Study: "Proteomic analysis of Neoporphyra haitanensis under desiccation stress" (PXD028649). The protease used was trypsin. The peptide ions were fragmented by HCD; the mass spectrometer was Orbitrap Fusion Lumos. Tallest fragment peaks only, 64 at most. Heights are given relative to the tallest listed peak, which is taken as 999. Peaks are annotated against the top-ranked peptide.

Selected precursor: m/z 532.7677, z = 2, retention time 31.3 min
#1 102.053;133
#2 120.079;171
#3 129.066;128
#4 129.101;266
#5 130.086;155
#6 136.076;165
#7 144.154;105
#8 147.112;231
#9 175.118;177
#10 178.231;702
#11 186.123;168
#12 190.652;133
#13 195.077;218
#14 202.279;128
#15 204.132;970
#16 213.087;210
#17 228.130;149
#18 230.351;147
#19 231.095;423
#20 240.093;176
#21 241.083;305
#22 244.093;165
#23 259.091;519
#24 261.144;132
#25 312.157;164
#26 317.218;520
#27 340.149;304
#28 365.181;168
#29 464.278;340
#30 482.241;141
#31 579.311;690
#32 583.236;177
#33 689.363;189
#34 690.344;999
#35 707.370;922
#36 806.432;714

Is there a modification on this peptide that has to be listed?
Nope.

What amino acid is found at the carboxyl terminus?
K = lysine.

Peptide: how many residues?
Length: 9 residues.

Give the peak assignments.
147.112 -> y1, 204.132 -> y2, 317.218 -> y3, 464.278 -> y4, 579.311 -> y5, 707.370 -> y6, 806.432 -> y7, 259.091 -> b2, 129.101 -> y1-H2O, 130.086 -> y1-NH3, 186.123 -> y2-H2O, 689.363 -> y6-H2O, 690.344 -> y6-NH3, 241.083 -> b2-H2O, 340.149 -> b3-H2O, 583.236 -> b5-H2O, 102.053 -> a1, 231.095 -> a2, 244.093 -> internal QD, 120.079 -> Imm-F

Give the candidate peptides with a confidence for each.
- EEVQDFLGK - 99%

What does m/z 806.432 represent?
The ion at m/z 806.432 is y7, corresponding to the last 7 residues (VQDFLGK), charge 1+.

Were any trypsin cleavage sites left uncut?
Count: 0.